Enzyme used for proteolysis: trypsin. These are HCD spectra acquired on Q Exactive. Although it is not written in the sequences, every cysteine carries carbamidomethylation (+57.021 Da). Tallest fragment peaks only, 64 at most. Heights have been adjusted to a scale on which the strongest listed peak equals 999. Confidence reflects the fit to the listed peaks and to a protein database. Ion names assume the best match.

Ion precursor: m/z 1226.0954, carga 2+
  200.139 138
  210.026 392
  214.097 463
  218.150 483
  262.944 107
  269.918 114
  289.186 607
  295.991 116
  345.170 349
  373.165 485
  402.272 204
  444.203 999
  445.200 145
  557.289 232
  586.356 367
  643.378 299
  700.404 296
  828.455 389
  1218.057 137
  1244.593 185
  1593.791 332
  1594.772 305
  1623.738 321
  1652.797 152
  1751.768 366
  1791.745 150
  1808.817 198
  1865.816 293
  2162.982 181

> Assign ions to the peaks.
218.150 → y2
289.186 → y3
402.272 → y4
586.356 → y6
643.378 → y7
700.404 → y8
828.455 → y10
1593.791 → y16
373.165 → b2
444.203 → b3
557.289 → b4
1244.593 → b9
1623.738 → b12
1751.768 → b14
1808.817 → b15
1865.816 → b16
2162.982 → b19
200.139 → y2-H2O
1791.745 → b15-NH3
345.170 → a2

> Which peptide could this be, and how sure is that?
WWALWDTRESYEGAGGPSLAAK
Confidence: almost certain, 99%